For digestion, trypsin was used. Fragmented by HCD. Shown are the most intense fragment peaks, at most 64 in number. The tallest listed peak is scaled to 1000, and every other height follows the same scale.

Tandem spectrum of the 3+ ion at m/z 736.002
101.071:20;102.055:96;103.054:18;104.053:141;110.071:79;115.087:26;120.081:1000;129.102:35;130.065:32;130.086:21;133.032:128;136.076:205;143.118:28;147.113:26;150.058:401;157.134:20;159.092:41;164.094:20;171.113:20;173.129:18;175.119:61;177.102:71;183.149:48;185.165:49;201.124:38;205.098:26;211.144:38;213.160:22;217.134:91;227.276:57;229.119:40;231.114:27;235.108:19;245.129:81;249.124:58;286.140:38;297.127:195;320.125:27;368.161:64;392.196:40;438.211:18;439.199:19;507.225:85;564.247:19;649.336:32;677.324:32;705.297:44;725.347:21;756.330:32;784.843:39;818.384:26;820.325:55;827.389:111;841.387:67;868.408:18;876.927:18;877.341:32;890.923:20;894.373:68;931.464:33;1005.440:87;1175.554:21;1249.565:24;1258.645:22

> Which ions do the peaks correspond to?
y1 +M (150.06), y2 +F (297.13), b2 +GF (205.10), b3 +Y (368.16), b4 +A (439.20), b6 +EH (705.30), b7 +D (820.33), b8 +G (877.34), b9 +K (1005.44), b11 +PF (1249.57), b13++ +FD (756.33), b14++ +G (784.84), b15++ +L (841.39), b16++ +V (890.92), y4-H2O (507.23), y6-H2O (677.32), a2 (177.10), int(GL-CO) (143.12), int(GL) (171.11), int(LV-CO) (185.17), int(VE-CO) (201.12), int(LV) (213.16), int(PF-CO) (217.13), int(VE) (229.12), int(YA) (235.11), int(PF) (245.13), int(DGL) (286.14), int(FDG) (320.13), int(PFF) (392.20), int(HDGK) (438.21), int(PFFDG) (564.25), imm E (102.06), imm M (104.05), imm H (110.07), imm F (120.08), imm Y (136.08)

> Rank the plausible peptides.
GFYAEHDGKPFFDGLVEFM
Probability correct: 99%